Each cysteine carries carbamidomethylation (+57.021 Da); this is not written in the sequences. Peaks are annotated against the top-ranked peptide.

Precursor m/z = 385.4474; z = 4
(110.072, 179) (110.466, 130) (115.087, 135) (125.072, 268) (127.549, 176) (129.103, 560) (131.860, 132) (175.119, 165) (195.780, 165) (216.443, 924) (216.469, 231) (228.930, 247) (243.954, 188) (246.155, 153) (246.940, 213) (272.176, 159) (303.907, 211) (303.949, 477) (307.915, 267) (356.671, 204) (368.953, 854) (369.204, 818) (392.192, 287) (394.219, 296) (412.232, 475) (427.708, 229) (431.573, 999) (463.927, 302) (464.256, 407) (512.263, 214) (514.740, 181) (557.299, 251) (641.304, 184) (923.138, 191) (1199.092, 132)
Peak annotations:
y(1) +R	175.119
y(2) +A	246.155
y(4) +HE	512.263
y(5) +E	641.304
y(6)++ +A	356.671
y(7)++ +A	392.192
y(8)++ +A	427.708
y(10)++ +SS	514.740
b(4)	412.232
b(4)-H2O	394.219
imm H	110.072
Possible peptides:
- RPASVSSAAAEHEAR - 99%
Modified residues: none; Elemental formula: C62H103N23O23; Monoisotopic mass: 1537.7597 Da; Explained intensity: 23%; Cleavages seen: 9 of 14; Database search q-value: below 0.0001; From protein: Interferon regulatory factor 2-binding protein 2 (Irf2bp2, E9Q1P8); Taxon: Mus musculus; Residues the ladder does not order: R1-S4, H12-E13

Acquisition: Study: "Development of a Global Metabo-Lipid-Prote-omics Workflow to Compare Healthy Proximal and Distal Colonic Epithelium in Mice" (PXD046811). Source species: Mus musculus. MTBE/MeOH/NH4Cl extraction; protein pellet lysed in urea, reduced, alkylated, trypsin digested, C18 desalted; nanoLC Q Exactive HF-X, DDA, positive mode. The sample: genotype: wild type; health: healthy. The enzyme used for digestion was trypsin. Fragmentation: HCD; instrument: Q Exactive HF-X.